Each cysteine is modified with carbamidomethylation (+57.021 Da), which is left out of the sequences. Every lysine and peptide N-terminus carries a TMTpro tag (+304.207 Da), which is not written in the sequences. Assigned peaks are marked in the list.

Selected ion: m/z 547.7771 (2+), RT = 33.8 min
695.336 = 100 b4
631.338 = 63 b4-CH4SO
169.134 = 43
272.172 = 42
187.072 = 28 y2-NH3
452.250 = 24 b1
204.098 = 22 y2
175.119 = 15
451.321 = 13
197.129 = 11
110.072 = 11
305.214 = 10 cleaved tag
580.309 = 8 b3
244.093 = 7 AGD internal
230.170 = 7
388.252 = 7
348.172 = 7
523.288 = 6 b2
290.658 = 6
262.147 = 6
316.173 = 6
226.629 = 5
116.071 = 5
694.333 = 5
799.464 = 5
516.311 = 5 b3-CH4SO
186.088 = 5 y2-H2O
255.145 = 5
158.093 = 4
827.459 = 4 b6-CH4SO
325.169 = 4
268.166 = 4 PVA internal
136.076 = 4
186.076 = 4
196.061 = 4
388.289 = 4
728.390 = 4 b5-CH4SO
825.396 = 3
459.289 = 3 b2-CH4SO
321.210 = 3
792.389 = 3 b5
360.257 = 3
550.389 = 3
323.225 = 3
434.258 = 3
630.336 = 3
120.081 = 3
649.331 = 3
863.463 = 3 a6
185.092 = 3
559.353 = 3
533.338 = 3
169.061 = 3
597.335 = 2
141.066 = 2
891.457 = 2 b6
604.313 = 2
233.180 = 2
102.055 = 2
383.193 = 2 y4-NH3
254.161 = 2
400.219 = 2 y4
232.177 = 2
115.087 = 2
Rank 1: M[Oxidation]AGDPVAN (firm)
PTMs: oxidation on M1
Calculated monoisotopic mass: 1093.5399 Da
Mass error: -0.2 ppm
Matched intensity: 52%
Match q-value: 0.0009
Protein: Serine/threonine-protein phosphatase 2A 65 kDa regulatory subunit A alpha isoform (PPP2R1A, P30153)
Position in protein: 528-535
Neutral mass: 1093.540 Da
Cleavage: one end was not made by the enzyme

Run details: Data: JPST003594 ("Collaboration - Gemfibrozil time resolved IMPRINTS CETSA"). Sampled organism(s): Homo sapiens. PC3 cells treated with gemfibrozil or DMSO, heat-challenged at several temperatures, soluble proteins digested, TMT16 labelled and pooled per temperature, fractionated offline, analysed on a Q Exactive. The sample: strain: PC3; fraction: 18. Proteolysis was carried out with trypsin. Spectra were recorded on Q Exactive using HCD fragmentation.